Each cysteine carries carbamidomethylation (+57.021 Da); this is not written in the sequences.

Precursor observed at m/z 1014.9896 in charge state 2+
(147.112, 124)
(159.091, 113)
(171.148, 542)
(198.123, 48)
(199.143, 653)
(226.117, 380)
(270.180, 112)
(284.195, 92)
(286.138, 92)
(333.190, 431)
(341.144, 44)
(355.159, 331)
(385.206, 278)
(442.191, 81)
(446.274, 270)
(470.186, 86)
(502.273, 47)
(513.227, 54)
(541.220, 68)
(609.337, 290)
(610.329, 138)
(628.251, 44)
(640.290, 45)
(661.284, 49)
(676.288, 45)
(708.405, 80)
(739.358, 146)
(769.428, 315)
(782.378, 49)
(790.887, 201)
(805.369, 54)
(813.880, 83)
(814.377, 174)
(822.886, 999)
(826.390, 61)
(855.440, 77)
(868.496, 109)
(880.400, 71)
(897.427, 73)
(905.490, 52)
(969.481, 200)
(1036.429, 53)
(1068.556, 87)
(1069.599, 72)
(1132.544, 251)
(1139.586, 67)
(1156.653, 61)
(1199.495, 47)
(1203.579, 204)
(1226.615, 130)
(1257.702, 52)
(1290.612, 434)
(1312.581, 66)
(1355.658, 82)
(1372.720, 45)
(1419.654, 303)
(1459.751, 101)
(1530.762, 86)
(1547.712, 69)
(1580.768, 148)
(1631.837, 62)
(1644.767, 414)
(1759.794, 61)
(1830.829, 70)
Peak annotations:
y13^2+: 822.886
b2: 199.143
a2: 171.148
y10: 1290.612
y2: 333.190
y13: 1644.767
internal PQ: 226.117
internal PQE: 355.159
y11: 1419.654
y4: 609.337
b4: 385.206
y3: 446.274
y8: 1132.544
y9: 1203.579
y13-CH4SO^2+: 790.887
y7: 969.481
y13-NH3^2+: 814.377
y13-CH4SO: 1580.768
b7: 739.358
y10-CH4SO: 1226.615
y1: 147.112
imm W: 159.091
b3: 270.180
internal VAD: 286.138
internal DPQE: 470.186
y13-H2O^2+: 813.880
y11-CH4SO: 1355.658
internal PQES: 442.191
y5: 708.405
y6: 855.440
b9: 897.427
y14^2+: 880.400
y15: 1830.829
y12: 1547.712
y9-CH4SO: 1139.586
b8: 826.390
y14: 1759.794
internal PQESA: 513.227
y7-CH4SO: 905.490
internal PQ-CO: 198.123
internal PQESAY: 676.288
internal DPQ: 341.144
Potential peptides:
  VVADPQESAYNM(ox)VYLWK, 0.99
Modified residues: oxidation on M12 | Chemical formula: C93H137N21O28S | Calculated monoisotopic mass: 2027.9663 Da | Precursor error: -0.8 ppm | Share of listed intensity explained: 83% | Neutral mass: 2027.965 Da

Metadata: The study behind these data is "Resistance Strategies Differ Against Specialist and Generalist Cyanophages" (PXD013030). Sample conditions: organism: Synechococcus; treatment: cyanophage infection. Protease used: trypsin. Instrument: Q Exactive; fragmentation: HCD.